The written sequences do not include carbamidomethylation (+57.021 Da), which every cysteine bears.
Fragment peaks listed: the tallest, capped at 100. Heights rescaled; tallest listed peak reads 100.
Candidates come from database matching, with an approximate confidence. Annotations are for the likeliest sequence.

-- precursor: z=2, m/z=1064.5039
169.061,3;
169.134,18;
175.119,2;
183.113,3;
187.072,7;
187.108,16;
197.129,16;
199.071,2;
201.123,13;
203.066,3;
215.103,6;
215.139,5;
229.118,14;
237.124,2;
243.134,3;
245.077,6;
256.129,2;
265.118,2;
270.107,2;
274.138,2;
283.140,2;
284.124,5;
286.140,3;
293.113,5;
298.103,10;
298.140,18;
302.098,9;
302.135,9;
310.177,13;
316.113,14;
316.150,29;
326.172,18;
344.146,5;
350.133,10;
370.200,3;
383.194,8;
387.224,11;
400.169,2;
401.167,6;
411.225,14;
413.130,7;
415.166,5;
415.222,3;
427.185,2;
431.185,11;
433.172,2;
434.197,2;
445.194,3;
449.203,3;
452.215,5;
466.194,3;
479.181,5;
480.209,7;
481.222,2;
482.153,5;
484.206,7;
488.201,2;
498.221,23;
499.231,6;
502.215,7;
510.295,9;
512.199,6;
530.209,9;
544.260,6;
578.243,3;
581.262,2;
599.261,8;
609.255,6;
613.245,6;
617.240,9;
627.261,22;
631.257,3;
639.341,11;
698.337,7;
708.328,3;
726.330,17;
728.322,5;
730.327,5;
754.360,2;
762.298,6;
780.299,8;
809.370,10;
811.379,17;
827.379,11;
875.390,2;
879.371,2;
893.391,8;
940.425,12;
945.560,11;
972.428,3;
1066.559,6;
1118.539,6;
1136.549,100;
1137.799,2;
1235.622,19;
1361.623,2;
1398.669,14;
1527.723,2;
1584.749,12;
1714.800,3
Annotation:
  183.113 b2-H2O
  201.123 b2
  284.124 internal SDV-H2O
  286.140 internal VEG
  298.103 internal EGE-H2O
  298.140 b3-H2O
  302.098 internal EGD
  302.135 internal SDV
  310.177 y2
  316.113 internal EGE
  316.150 b3
  326.172 internal PVE
  344.146 internal DVE
  350.133 internal GEY
  383.194 internal PVEG
  387.224 a4
  401.167 internal DVEG
  411.225 y3
  415.222 b4
  445.194 internal DEVT
  449.203 internal GEYV
  479.181 internal EGEY
  498.221 internal PVEGD
  510.295 y4
  544.260 b5
  627.261 internal PVEGDE
  639.341 y5
  730.327 b7
  754.360 y6
  811.379 y7
  875.390 b8-H2O
  893.391 b8
  940.425 y8
  1118.539 y10-H2O
  1136.549 y10
  1235.622 y11
  1398.669 y12
  1527.723 y13
  1584.749 y14
Proposed peptide: ISDVEGEYVPVEGDEVTYK - 0.99
Modifications: none; Formula: C94H142N20O36; Monoisotopic mass: 2126.9896 Da; Share of listed intensity explained: 58%; Source protein: Calcium-regulated heat-stable protein 1 (CARHSP1, Q9Y2V2); Organism: Homo sapiens; Stretches of unproven order: I1-S2, P10-V11, Y18-K19

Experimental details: In terms of species, the sample is from Homo sapiens. Recorded for this sample: strain: HEK-293; material: cells. The peptide ions were fragmented by HCD.